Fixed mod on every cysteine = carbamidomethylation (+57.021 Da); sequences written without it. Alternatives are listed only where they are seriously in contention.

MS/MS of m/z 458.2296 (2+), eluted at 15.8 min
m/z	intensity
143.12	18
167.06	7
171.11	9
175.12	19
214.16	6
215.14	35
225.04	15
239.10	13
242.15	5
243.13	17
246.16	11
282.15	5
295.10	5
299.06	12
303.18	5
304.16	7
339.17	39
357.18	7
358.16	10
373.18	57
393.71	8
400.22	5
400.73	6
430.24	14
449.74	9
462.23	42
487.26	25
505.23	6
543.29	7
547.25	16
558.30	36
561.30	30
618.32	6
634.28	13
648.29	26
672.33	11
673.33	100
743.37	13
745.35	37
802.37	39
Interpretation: IQ[Deamidated]DAGPASR (99%)
PTMs: deamidation on Q2; Cleavages seen: 6 of 8; Species: Homo sapiens; Observed mass: 914.445 Da; Residues the ladder does not order: P6-S8
Annotation: y1 175.12, a2 215.14, b2 243.13, b3 358.16, y4 430.24, y5 487.26, y6 558.30, y7 673.33, y8 802.37

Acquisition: Sampled organism(s): Homo sapiens. Recorded for this sample: run type: fraction series; strain: Jurkat; material: cell lysate; extract: ubiquitinated peptides (COFRADIC enrichment); method: Q Exactive. Digest: trypsin. Fragmented using HCD.